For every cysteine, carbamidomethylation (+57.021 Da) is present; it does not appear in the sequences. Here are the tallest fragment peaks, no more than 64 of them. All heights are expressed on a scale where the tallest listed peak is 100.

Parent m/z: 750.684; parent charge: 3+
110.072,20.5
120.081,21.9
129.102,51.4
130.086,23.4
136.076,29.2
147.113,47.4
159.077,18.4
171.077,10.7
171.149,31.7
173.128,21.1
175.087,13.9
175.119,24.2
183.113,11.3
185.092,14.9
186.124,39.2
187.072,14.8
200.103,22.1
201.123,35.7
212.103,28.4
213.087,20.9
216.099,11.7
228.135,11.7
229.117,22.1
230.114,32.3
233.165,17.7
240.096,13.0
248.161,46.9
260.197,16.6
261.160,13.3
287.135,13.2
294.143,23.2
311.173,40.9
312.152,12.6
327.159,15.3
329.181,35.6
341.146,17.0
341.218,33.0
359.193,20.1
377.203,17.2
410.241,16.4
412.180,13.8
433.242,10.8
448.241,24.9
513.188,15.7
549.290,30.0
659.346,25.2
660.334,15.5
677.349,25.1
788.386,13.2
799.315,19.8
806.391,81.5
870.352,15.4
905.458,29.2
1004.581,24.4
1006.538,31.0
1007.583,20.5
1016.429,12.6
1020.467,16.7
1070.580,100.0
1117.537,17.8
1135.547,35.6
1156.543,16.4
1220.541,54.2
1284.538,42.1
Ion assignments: 147.113 is y1 +K | 248.161 is y2 +T | 377.203 is y3 +E | 448.241 is y4 +A | 549.290 is y5 +T | 677.349 is y6 +Q | 806.391 is y7 +E | 905.458 is y8 +V | 1135.547 is y10 +ET | 187.072 is b2 +AD | 1016.429 is b10 | 129.102 is y1-H2O | 130.086 is y1-NH3 | 359.193 is y3-H2O | 788.386 is y7-H2O | 1117.537 is y10-H2O | 799.315 is b8-H2O | 870.352 is b9-H2O | 159.077 is a2 | 212.103 is int. ASA-H2O | 230.114 is int. ASA | 287.135 is int. QAS
Likeliest peptide: ADNTEQASAQVETVEQTAETK
ID confidence: secure
Modifications: none
Calculated mass: 2249.0295 Da
Backbone bonds with an ion: 11 of 20
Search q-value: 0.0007
Neutral mass: 2249.030 Da
Stretches of unproven order: A1-D2, N3-Q10, E12-T13

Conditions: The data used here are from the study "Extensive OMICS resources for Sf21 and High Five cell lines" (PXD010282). The study covers Spodoptera frugiperda and Trichoplusia ni. Experimental condition: strain: Sf21; material: cells; extract: tryptic peptides, high pH reversed-phase prefractionated; method: MaxQuant Andromeda peak list, HCD FTMS. The protease here was trypsin. The software merged each recognised isotope cluster into one peak at charge 1.